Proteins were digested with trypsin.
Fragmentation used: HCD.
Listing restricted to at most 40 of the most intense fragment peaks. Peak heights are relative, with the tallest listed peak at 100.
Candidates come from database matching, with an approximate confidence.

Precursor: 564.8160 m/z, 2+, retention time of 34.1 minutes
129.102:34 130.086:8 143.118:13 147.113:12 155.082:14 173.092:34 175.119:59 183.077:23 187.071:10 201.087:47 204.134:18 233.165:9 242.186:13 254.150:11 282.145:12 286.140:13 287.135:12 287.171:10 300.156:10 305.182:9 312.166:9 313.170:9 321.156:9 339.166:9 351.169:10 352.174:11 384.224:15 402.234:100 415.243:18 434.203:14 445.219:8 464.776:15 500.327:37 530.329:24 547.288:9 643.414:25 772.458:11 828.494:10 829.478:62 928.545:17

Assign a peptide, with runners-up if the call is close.
EAVGQ[Deamidated]LKPTGK
Probability: 99%

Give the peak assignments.
129.102 is y1-H2O; 130.086 is y1-NH3; 147.113 is y1; 173.092 is a2; 183.077 is b2-H2O; 187.071 is internal GQ[Deamidated]; 201.087 is b2; 204.134 is y2; 242.186 is internal LK; 282.145 is b3-H2O; 286.140 is internal VGQ[Deamidated]; 287.171 is y3-H2O; 300.156 is b3; 305.182 is y3; 339.166 is b4-H2O; 384.224 is y4-H2O; 402.234 is y4; 415.243 is y8++; 464.776 is y9++; 530.329 is y5; 643.414 is y6; 772.458 is y7; 829.478 is y8; 928.545 is y9